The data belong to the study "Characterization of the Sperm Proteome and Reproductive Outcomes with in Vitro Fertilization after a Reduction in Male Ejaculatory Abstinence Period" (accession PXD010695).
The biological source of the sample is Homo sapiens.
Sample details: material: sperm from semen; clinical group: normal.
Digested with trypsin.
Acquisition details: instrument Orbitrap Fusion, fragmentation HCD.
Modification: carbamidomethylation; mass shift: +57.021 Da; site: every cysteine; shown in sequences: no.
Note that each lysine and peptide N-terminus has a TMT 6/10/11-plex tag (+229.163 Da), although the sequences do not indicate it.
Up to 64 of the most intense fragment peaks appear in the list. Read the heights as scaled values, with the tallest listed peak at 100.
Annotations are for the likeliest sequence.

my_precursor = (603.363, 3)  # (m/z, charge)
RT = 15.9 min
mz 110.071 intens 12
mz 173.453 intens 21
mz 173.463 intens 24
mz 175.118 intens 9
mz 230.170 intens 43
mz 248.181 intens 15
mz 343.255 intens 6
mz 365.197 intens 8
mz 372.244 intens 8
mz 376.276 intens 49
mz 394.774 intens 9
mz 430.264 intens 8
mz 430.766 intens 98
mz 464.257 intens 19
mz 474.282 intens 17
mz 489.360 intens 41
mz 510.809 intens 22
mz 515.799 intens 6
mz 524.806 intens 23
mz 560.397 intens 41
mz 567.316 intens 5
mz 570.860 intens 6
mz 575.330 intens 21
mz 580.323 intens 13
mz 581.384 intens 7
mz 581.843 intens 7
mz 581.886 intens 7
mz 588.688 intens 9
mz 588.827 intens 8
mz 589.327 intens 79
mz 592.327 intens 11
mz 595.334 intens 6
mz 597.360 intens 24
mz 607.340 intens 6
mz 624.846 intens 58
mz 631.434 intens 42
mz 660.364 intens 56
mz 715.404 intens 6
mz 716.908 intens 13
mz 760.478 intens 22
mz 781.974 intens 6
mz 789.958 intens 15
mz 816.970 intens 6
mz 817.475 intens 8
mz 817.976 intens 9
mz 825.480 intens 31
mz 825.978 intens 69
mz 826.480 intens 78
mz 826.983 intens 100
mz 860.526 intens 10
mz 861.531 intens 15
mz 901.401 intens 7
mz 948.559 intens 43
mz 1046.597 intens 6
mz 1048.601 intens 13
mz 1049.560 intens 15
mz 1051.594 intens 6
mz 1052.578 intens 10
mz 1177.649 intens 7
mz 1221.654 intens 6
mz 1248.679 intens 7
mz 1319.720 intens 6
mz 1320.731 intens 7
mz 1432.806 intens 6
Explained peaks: 230.170 [cleaved tag], 376.276 [y1], 430.766 [b4++], 474.282 [b5++], 489.360 [y2], 515.799 [b6-H2O++], 524.806 [b6++], 560.397 [y3], 580.323 [b7-H2O++], 589.327 [b7++], 597.360 [p-H2O+++], 624.846 [b8++], 631.434 [y4], 660.364 [b9++], 716.908 [b10++], 760.478 [y5], 860.526 [b4], 861.531 [y6], 948.559 [y7], 1048.601 [b6], 1177.649 [b7], 1221.654 [y10], 1248.679 [b8], 1319.720 [b9], 1320.731 [b9 isotope], 1432.806 [b10]
Leading candidate: KASDSTEAALK, probability 99%
Chemical formula: C70[13C]12H141N16[15N]3O25
Explained intensity: 54%
Backbone bonds with an ion: 8 of 10
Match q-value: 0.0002
From protein: Fibrous sheath-interacting protein 2 (FSIP2, Q5CZC0)
Protein's organism: Homo sapiens